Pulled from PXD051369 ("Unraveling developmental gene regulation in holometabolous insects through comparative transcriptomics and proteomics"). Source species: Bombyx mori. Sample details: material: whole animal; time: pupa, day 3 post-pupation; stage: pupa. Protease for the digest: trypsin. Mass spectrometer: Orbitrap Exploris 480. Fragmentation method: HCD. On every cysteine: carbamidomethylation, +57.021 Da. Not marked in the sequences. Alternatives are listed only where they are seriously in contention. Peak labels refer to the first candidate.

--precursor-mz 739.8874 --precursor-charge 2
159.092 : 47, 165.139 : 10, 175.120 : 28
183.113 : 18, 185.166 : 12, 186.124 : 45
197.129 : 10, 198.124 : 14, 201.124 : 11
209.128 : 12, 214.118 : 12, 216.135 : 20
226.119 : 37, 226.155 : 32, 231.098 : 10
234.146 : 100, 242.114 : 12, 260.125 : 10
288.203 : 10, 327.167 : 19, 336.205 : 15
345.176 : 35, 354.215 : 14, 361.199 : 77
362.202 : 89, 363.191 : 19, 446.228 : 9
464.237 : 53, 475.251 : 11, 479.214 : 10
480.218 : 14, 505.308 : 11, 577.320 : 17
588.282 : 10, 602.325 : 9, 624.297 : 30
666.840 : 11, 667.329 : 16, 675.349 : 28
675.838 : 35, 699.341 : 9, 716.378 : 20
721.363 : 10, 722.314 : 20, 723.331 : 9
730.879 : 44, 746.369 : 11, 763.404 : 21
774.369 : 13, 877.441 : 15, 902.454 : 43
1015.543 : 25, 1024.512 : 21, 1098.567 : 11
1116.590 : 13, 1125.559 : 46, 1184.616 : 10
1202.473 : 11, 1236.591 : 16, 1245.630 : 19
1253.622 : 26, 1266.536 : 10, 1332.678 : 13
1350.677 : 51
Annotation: 234.146 y2+, 464.237 y4+, 1350.677 y11+, 159.092 immonium W, 1125.559 y9+, 730.879 precursor-H2O++, 902.454 b7+, 226.119 internal-PQ, 345.176 y3-H2O+, 675.838 y11++, 226.155 b2+, 1253.622 y10+, 1015.543 b8+, 763.404 y6+, 1024.512 y8+, 216.135 y2-H2O+, 716.378 b6+, 327.167 internal-PQT, 363.191 y3+, 1245.630 b10+, 577.320 y5+, 1236.591 y10-NH3+, 667.329 y11-NH3++, 336.205 b3-H2O+, 877.441 y7+, 198.124 internal-PQ-CO, 354.215 b3+, 1116.590 b9+, 1332.678 b11+, 209.128 b2-NH3+, 746.369 y6-NH3+, 666.840 b11++, 1098.567 b9-H2O+, 231.098 internal-TE, 588.282 internal-PQTFN, 699.341 b6-NH3+, 602.325 b5+, 446.228 y4-H2O+
Sequence: KPQTFNWLTESK
Probability correct: 99%
Elemental formula: C68H103N17O20
Precursor mass error: +2.5 ppm
Matched intensity: 64%
Cleavages seen: 11 of 11
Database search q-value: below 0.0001